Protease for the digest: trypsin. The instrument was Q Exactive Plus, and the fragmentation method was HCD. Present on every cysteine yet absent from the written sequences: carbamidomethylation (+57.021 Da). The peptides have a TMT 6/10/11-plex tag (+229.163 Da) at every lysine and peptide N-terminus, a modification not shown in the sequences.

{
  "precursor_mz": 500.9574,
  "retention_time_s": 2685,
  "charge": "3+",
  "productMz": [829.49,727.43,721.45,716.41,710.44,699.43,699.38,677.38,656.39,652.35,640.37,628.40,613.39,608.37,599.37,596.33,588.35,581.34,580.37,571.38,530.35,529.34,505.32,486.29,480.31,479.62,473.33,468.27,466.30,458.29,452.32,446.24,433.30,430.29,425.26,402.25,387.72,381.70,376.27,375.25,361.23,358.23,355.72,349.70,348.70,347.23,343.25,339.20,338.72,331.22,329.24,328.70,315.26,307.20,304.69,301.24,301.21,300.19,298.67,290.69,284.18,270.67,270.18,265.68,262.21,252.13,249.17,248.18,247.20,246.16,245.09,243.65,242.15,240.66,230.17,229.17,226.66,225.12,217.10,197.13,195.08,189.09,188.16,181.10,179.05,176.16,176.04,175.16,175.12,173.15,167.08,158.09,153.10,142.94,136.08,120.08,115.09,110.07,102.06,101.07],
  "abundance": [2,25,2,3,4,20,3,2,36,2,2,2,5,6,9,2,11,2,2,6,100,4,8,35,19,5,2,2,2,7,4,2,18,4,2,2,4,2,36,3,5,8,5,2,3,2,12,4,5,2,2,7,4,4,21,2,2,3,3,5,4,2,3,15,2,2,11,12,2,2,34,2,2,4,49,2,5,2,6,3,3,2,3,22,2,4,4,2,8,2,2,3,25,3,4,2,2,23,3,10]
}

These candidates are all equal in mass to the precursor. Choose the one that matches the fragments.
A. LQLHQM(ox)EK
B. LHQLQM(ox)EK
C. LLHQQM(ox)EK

The peptide is LHQLQM(ox)EK (B).

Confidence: 99%
Fragment matches: y1 (376.27), y2 (505.32), y3 (652.35), b1 (343.25), b2 (480.31), b2^2 (240.66), b3 (608.37), b3^2 (304.69), b4 (721.45), b4^2 (361.23), b5^2 (425.26), y3-64 (588.35), y4-64 (716.41), y4-18^2 (381.70), y5-64 (829.49), a1 (315.26), a2 (452.32), a3 (580.37), parent-64^3 (479.62), Imm-Q (101.07), Imm-E (102.06), Imm-H (110.07), cleaved tag (230.17)